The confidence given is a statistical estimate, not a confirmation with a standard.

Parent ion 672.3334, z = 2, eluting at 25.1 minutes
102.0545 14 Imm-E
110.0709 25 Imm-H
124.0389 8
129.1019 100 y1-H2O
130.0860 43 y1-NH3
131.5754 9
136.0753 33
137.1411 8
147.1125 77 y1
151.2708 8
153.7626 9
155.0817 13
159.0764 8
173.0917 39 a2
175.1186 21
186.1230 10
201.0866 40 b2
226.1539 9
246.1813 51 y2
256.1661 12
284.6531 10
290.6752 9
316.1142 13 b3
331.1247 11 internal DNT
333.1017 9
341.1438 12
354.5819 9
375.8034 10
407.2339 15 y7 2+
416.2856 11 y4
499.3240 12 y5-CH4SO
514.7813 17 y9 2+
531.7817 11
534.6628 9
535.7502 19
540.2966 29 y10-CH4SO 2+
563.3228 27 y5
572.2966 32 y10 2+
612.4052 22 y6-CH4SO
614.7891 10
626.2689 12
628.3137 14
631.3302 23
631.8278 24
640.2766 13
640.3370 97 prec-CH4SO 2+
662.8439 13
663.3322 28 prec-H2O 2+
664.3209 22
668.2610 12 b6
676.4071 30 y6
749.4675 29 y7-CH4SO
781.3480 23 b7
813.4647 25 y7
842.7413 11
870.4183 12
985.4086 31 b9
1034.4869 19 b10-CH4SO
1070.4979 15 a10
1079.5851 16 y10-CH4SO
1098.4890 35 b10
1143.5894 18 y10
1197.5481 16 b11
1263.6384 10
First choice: AEDNTHLM(ox)GIVK, probability 0.99
Mods: oxidation on M8
Chemical formula: C56H94N16O20S
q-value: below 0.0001
Measured neutral mass: 1342.652 Da

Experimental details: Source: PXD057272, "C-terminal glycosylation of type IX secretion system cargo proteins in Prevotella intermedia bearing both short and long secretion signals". The sample comes from Prevotella intermedia ATCC 25611 = DSM 20706. Sample conditions: strain: ATCC 25611; medium: brain-heart infusion and tryptic soy broth with hemin, vitamin K and cysteine; time: 24 h growth. The sample was digested using trypsin. Source instrument: Orbitrap Fusion Lumos.